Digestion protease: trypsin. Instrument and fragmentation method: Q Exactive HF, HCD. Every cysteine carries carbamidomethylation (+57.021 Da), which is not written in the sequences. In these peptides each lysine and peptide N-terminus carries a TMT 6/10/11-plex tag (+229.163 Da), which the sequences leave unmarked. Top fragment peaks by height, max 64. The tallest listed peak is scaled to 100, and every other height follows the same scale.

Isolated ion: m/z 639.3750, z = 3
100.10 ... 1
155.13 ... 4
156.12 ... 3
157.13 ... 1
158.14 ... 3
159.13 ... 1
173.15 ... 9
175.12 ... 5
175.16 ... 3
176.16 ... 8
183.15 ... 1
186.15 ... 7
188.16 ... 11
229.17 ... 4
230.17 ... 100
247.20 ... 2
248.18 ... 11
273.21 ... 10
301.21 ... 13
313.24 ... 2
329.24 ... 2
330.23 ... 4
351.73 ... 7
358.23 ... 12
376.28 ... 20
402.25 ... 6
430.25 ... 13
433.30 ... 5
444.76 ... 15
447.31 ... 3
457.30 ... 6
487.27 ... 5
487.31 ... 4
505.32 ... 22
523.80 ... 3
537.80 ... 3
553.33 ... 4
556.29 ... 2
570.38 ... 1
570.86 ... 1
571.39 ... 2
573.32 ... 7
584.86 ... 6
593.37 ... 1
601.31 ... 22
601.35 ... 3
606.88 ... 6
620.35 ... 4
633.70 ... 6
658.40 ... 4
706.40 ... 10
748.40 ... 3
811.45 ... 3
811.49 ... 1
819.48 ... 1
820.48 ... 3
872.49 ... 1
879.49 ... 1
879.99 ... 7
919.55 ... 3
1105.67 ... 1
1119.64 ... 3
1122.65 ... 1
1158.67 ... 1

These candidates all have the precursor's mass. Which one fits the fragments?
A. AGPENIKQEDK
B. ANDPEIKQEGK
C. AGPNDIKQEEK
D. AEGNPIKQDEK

Chosen: D (AEGNPIKQDEK). Matched b and y ions stand at 9 for A, 3 for B, 5 for C and 14 for D.

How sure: very high, 99%
Fragment ions: intact tag = 230.17, a1 = 273.21, b1 = 301.21, y1 = 376.28, a2 = 402.25, b2 = 430.25, b3 = 487.27, y2-18 = 487.31, y2 = 505.32, y5^2 = 553.33, a4 = 573.32, b7^2 = 584.86, b4 = 601.31, KQD internal = 601.35, y3 = 620.35, precursor-17^3 = 633.70, y7^2 = 658.40, b9^2 = 706.40, y4 = 748.40, b6 = 811.45, PIKQD internal = 811.49, y5 = 1105.67